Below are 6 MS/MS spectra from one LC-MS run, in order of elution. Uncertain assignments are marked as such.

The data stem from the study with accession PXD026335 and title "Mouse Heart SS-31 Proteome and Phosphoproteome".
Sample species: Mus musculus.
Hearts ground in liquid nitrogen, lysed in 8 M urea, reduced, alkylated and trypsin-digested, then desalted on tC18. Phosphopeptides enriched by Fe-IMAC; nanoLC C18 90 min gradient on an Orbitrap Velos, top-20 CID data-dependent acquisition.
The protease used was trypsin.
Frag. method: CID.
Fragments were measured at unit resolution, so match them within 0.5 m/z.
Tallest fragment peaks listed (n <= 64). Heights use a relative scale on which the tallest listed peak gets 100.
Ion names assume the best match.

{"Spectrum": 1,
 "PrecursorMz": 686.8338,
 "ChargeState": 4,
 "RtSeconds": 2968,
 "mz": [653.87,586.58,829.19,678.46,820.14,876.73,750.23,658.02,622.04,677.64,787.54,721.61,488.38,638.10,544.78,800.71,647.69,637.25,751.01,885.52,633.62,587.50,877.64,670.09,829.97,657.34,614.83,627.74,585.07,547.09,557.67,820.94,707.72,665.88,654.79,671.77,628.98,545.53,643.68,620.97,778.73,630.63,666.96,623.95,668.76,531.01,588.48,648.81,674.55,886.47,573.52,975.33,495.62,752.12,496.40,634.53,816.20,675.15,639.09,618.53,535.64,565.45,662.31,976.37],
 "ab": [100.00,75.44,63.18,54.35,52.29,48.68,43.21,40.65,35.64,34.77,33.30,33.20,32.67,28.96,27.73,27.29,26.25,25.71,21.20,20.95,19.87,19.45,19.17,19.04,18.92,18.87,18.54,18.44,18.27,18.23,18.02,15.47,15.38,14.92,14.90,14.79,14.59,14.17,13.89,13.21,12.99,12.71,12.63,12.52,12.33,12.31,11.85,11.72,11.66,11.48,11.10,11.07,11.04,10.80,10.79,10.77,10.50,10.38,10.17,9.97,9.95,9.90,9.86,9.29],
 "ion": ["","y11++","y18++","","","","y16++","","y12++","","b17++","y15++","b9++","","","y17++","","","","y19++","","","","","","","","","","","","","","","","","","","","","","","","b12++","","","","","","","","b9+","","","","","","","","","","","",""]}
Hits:
* SHSS[+79.9663]PASLQLGTGAGAAGGPAQQHAHLR [uncertain]
* S[+79.9663]HSSPASLQLGTGAGAAGGPAQQHAHLR [outside chance]
* SHS[+79.9663]SPASLQLGTGAGAAGGPAQQHAHLR [outside chance]
* SHSSPAS[+79.9663]LQLGTGAGAAGGPAQQHAHLR [outside chance]
Too few site-determining ions to place the modification firmly.
From protein: WW domain-containing transcription regulator protein 1 (Wwtr1, Q9EPK5)
Observed mass: 2743.306 Da

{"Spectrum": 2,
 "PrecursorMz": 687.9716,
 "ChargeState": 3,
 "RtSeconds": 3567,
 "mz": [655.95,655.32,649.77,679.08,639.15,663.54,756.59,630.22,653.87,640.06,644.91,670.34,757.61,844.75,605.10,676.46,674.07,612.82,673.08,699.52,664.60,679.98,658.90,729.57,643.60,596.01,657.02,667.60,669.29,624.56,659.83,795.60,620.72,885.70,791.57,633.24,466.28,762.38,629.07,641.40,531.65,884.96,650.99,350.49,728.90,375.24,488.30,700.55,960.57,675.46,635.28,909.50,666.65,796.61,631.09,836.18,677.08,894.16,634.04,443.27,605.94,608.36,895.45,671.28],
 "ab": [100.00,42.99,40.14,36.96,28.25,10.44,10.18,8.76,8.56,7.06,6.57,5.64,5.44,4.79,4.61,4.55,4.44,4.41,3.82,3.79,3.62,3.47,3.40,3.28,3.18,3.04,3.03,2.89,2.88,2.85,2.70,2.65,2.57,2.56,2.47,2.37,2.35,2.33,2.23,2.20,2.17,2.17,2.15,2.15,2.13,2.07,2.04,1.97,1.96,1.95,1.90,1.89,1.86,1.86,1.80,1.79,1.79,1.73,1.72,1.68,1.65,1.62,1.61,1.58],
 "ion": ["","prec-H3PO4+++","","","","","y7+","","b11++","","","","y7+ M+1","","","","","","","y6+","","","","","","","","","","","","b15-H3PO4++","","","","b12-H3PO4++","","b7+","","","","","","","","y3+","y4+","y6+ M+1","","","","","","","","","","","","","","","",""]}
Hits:
* AADKDTC[+57.0215]FS[+79.9663]TEGPNLVTR [favoured]
* AADKDTC[+57.0215]FST[+79.9663]EGPNLVTR [outside chance]
Too few site-determining ions to place the modification firmly.
From protein: Albumin (Alb, P07724)
Observed mass: 2060.893 Da

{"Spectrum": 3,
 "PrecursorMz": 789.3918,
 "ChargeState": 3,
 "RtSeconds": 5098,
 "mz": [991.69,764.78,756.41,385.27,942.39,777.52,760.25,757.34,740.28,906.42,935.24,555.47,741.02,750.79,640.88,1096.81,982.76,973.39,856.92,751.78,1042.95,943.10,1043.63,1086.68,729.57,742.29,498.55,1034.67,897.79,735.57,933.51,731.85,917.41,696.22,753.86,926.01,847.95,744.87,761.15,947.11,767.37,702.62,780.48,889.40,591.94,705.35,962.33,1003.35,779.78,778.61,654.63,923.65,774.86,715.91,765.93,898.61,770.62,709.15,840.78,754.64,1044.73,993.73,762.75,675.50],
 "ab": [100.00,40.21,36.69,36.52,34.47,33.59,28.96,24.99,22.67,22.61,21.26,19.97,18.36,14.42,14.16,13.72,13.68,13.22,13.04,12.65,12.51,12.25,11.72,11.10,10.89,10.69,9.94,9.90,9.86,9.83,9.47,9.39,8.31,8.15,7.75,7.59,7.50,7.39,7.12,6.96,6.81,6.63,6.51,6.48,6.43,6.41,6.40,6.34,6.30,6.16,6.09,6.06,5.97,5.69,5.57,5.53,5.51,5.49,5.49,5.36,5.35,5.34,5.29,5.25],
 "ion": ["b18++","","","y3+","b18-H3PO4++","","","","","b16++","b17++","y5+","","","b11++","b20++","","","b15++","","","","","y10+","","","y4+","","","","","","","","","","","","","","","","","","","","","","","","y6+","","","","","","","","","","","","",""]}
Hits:
* VVRS[+79.9663]TQDLSDVSTDEVGIPLR [uncertain]
* VVRSTQDLS[+79.9663]DVSTDEVGIPLR [outside chance]
* VVRST[+79.9663]QDLSDVSTDEVGIPLR [outside chance]
Too few site-determining ions to place the modification firmly.
From protein: Sorbin and SH3 domain containing 1 (Sorbs1, A0A286YCI8)
Observed mass: 2365.154 Da

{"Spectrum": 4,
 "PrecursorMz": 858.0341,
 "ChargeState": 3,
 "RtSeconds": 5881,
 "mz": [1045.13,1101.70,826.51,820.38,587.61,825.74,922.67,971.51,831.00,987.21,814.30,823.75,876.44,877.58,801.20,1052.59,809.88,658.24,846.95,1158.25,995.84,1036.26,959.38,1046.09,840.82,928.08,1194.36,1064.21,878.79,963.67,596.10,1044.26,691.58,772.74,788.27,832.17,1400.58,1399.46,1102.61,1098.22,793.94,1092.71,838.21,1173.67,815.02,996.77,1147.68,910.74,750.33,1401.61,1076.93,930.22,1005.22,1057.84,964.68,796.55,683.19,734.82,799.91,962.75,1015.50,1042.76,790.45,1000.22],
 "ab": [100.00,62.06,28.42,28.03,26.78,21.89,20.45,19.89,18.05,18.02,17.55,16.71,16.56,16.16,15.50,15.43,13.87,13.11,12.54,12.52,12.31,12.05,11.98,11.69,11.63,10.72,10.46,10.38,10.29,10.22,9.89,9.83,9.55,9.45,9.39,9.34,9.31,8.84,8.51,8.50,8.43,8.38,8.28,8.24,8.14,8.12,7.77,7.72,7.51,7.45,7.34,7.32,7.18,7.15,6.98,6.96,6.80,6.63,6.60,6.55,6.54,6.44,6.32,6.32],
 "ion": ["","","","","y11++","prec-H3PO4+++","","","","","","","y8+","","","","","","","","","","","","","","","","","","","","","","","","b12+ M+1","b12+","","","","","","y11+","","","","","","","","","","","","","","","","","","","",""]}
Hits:
* YAYFNGC[+57.0215]SS[+79.9663]PTAPLSPMSPPGYK [outside chance]
* YAYFNGC[+57.0215]S[+79.9663]SPTAPLSPMSPPGYK [outside chance]
Too few site-determining ions to place the modification firmly.
Observed mass: 2571.080 Da

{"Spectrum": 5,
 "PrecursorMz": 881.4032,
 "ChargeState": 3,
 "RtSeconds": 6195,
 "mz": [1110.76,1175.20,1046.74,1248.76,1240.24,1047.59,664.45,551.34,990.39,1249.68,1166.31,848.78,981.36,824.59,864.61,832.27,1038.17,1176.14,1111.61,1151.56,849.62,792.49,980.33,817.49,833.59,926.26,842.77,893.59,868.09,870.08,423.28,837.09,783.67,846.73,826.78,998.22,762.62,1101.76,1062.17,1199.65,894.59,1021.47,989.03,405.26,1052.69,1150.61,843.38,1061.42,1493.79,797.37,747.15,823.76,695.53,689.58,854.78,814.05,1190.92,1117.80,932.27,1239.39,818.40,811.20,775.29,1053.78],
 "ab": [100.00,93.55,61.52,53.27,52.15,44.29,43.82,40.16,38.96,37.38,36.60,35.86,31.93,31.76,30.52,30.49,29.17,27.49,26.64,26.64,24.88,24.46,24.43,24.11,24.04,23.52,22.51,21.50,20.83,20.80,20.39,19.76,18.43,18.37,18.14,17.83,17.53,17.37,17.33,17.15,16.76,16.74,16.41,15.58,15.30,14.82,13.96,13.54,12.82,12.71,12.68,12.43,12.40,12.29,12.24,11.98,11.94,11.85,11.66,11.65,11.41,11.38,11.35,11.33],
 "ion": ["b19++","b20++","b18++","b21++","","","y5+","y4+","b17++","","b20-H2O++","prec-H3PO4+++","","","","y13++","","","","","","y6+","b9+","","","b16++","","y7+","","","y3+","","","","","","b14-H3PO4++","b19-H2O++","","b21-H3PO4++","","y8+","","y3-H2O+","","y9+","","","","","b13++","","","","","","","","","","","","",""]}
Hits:
* RIEGGS[+79.9663]SNVFSMFEQTQIQEFK [outside chance]
* RIEGGSS[+79.9663]NVFSMFEQTQIQEFK [outside chance]
* RIEGGSSNVFS[+79.9663]MFEQTQIQEFK [outside chance]
Too few site-determining ions to place the modification firmly.
Observed mass: 2641.188 Da

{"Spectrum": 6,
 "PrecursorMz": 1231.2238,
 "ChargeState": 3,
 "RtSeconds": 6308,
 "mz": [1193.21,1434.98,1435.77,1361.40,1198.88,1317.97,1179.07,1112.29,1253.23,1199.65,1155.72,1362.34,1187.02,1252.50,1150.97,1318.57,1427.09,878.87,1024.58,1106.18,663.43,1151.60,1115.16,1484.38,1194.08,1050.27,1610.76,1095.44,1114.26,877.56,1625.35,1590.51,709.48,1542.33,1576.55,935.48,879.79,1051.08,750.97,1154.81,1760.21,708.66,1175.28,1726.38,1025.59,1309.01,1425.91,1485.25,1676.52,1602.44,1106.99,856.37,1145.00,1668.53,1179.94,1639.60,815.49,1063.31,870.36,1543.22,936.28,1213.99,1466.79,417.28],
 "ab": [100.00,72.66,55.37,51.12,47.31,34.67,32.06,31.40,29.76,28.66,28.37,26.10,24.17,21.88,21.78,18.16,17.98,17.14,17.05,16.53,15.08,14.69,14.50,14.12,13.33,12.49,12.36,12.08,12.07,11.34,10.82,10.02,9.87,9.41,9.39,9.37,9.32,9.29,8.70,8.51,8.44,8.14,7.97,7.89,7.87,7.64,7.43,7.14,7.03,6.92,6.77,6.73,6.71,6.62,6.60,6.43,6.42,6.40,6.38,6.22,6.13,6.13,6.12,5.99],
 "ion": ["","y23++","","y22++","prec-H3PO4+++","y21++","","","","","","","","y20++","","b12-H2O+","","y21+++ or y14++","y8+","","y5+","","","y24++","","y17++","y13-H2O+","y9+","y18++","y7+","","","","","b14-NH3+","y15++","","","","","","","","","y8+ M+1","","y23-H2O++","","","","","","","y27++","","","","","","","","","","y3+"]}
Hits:
* IEGGS[+79.9663]SNVFSMFEQTQIQEFKEAFTIMDQNR [uncertain]
* IEGGSS[+79.9663]NVFSMFEQTQIQEFKEAFTIMDQNR [uncertain]
Too few site-determining ions to place the modification firmly.
From protein: Myosin regulatory light chain 2, ventricular/cardiac muscle isoform (Myl2, P51667)
Observed mass: 3690.650 Da